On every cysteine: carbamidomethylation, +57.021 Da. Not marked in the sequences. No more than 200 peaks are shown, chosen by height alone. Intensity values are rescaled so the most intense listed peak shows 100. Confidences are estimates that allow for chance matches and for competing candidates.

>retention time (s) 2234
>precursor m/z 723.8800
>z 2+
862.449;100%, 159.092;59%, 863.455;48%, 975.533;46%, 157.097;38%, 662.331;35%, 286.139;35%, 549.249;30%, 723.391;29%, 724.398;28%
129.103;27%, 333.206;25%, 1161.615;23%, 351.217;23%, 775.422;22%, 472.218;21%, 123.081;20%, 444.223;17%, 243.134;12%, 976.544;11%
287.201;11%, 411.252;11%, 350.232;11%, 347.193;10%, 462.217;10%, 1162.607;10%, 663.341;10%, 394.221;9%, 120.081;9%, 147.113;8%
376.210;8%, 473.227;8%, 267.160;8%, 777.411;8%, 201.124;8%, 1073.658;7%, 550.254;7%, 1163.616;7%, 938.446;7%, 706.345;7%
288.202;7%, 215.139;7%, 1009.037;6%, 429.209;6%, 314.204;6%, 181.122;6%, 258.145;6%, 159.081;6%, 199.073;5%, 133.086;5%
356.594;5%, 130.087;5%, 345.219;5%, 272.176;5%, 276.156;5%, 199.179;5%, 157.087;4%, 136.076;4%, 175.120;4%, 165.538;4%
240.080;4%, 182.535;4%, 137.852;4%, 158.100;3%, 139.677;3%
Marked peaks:
129.103 → a_1
130.087 → y_1-NH3
147.113 → y_1
157.097 → b_1
158.100 → b_1 isotope
159.092 → imm(W)
201.124 → internal LS
258.145 → a_2
276.156 → y_2
286.139 → b_2
314.204 → internal LSL
347.193 → y_3
429.209 → internal EWL
444.223 → a_3
462.217 → y_4
472.218 → b_3
549.249 → y_5
550.254 → y_5 isotope
662.331 → y_6
775.422 → y_7
862.449 → y_8
863.455 → y_8 isotope
975.533 → y_9
976.544 → y_9 isotope
1161.615 → y_10
Likeliest peptide: [+43.0058]-LEWLSLLSDAEK [firm]
Theoretical neutral mass: 1445.7402 Da; Error: +3.6 ppm; Cleavages seen: 11 of 11

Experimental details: Source species: Homo sapiens. Sample details: run type: fraction series; strain: HEK293; material: cells; fraction: 03. The enzyme used for digestion was trypsin. Fragmentation method: HCD.